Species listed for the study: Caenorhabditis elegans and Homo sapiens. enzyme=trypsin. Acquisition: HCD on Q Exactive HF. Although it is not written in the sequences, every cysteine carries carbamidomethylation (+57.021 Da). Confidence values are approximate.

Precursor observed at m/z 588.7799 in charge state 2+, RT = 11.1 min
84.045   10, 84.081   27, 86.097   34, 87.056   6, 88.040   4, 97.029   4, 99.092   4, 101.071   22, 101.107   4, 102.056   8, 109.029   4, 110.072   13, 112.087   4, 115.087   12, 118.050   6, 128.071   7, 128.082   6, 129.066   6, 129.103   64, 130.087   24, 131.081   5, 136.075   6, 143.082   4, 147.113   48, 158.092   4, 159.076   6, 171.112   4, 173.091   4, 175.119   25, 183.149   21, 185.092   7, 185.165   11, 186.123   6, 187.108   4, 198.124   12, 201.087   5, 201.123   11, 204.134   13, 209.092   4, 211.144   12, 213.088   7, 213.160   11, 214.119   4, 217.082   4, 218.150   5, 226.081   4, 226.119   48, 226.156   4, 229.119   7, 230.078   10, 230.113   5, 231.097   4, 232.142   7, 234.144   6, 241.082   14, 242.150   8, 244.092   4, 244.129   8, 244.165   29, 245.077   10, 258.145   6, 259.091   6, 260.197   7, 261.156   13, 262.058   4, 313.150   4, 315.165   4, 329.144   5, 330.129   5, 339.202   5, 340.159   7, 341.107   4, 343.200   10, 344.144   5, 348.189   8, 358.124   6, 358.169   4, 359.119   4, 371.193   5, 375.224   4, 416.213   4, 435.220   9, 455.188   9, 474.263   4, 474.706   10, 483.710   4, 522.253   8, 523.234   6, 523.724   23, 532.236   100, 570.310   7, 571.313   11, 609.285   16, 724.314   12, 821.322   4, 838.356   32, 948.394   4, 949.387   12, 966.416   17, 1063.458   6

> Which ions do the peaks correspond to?
y10²⁺: 532.236
y1-H2O: 129.103
y1: 147.113
imm L/I: 86.097
y8: 838.356
imm K-NH3: 84.081
y1-NH3: 130.087
y10-NH3²⁺: 523.724
imm Q: 101.071
a2: 183.149
y9: 966.416
y6: 609.285
y2: 261.156
y9-NH3: 949.387
b2: 211.144
y7: 724.314
imm Q-NH3: 84.045
y9-H2O²⁺: 474.706
int. PQND: 455.188
y4: 435.220
y5: 522.253
y3: 348.189
y2-NH3: 244.129
y10: 1063.458
y10-H2O²⁺: 523.234
imm N: 87.056
b3: 339.202
y9²⁺: 483.710
y8-NH3: 821.322
y9-H2O: 948.394
imm D: 88.040
imm K: 101.107

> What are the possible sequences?
LPQNDSSSSNK
Confidence: confident

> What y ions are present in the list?
y1, y2, y3, y4, y5, y6, y7, y8, y9 and y10.

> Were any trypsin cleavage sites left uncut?
No site was missed.

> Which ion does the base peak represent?
The signal at m/z 532.236 corresponds to y10²⁺, namely the last 10 residues (PQNDSSSSNK), charge 2+.

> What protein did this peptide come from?
Uncharacterized protein F13E6.1 (F13E6.1, P55326, Caenorhabditis elegans), residues 43 to 53.